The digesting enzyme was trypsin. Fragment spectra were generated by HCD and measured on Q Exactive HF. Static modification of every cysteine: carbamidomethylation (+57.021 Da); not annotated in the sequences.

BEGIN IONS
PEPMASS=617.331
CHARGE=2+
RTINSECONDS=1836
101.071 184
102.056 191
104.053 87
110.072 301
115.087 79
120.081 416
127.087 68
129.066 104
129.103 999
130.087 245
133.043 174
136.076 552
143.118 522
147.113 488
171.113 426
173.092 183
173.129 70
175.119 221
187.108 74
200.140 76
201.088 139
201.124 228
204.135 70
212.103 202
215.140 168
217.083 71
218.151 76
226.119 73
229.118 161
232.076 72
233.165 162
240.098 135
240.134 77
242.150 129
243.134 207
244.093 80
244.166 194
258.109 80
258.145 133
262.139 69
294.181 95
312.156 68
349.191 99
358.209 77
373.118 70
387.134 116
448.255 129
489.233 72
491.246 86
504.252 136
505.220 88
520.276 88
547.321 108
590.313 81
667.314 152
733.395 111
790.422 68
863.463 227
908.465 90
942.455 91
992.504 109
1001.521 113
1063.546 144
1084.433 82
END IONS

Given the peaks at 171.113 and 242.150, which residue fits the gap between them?
The gap is 71.037, which matches alanine (A), residue mass 71.037.

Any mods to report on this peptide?
Modifications to report: none.

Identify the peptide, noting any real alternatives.
AVAEGSSALVMAK
Confidence: 99%

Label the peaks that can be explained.
y1-H2O: 129.103
a2: 143.118
y1: 147.113
b2: 171.113
y1-NH3: 130.087
y2-NH3: 201.124
y9: 863.463
imm E: 102.056
y11: 1063.546
int. AEG-H2O: 240.098
b3: 242.150
y4: 448.255
y10: 992.504
y3: 349.191
imm M: 104.053
int. AEG: 258.109
y2-H2O: 200.140
y2: 218.151